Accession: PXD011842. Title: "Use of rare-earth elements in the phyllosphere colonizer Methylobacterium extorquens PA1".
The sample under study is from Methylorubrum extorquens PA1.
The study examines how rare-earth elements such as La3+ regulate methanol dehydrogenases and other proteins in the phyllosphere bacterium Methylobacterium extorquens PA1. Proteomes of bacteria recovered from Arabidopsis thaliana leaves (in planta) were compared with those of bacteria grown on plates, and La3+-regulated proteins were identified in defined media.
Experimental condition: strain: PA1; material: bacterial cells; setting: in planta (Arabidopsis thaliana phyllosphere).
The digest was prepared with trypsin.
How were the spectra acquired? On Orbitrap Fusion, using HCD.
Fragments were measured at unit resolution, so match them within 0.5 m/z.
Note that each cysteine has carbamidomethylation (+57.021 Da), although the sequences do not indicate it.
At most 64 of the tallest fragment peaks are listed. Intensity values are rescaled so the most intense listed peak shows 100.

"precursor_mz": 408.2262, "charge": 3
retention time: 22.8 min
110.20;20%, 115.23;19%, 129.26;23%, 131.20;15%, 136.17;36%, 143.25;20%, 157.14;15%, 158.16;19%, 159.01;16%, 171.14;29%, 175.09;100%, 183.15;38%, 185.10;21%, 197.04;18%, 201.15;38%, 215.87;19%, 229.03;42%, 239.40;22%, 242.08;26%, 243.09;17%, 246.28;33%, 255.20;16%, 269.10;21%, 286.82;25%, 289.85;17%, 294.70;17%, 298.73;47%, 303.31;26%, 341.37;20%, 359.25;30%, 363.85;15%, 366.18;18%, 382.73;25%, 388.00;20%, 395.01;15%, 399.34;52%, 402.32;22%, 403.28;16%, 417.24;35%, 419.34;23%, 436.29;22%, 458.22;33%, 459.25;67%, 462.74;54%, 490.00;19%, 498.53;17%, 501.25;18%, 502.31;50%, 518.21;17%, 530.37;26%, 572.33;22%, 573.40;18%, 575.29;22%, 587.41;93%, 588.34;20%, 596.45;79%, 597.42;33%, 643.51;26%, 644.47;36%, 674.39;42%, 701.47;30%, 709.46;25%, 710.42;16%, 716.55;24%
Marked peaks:
175.09 → y1
459.25 → y4
596.45 → y5
298.73 → y5++
709.46 → y6
419.34 → y7++
462.74 → y8++
498.53 → y9++
382.73 → b7++
157.14 → y1-H2O
402.32 → precursor-H2O+++
110.20 → immonium H
597.42 → y5 13C
Proposed sequence: LNASQIHNAVR
Match confidence: 99%
Lower-ranked matches: nothing close
Mods: none; Chemical formula: C51H87N19O16; Precursor mass error: -0.9 ppm; Backbone bonds with an ion: 7 of 10; Measured neutral mass: 1221.657 Da; Order not fixed by the main ion series: L1-N2, N8-V10